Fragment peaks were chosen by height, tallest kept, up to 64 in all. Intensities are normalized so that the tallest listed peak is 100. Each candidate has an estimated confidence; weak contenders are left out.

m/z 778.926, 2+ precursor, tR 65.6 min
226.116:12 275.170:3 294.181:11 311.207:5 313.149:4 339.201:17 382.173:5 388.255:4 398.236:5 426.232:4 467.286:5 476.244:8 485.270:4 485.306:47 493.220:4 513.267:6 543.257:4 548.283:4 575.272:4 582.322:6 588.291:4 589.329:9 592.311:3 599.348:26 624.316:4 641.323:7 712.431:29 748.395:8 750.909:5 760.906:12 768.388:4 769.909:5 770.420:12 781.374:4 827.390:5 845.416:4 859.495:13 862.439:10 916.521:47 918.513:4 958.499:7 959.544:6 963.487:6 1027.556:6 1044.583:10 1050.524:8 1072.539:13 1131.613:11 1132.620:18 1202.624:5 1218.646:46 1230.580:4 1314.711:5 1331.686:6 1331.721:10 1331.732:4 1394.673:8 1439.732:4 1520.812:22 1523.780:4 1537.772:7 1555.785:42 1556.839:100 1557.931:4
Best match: GPAISSQGFLNPLQK
ID confidence: weak, 50%
Runners-up: GPALSSQGFLNPLQK, weak, 50%
Observed mass: 1555.837 Da
Ion assignments for the first candidate: 226.116 -> b3, 275.170 -> y2, 311.207 -> a4, 339.201 -> b4, 388.255 -> y3, 398.236 -> a5, 426.232 -> b5, 485.270 -> a6, 485.306 -> y4, 513.267 -> b6, 582.322 -> y5-NH3, 599.348 -> y5, 641.323 -> b7, 712.431 -> y6, 769.909 -> precursor-H2O(2+), 770.420 -> precursor-NH3(2+), 827.390 -> b9-H2O, 845.416 -> b9, 859.495 -> y7, 916.521 -> y8, 958.499 -> b10, 1027.556 -> y9-NH3, 1044.583 -> y9, 1072.539 -> b11, 1131.613 -> y10, 1218.646 -> y11, 1314.711 -> y12-NH3, 1331.732 -> y12, 1556.839 -> precursor

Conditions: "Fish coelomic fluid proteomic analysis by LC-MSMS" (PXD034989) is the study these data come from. Proteins were digested with trypsin. The instrument in this experiment was timsTOF Pro.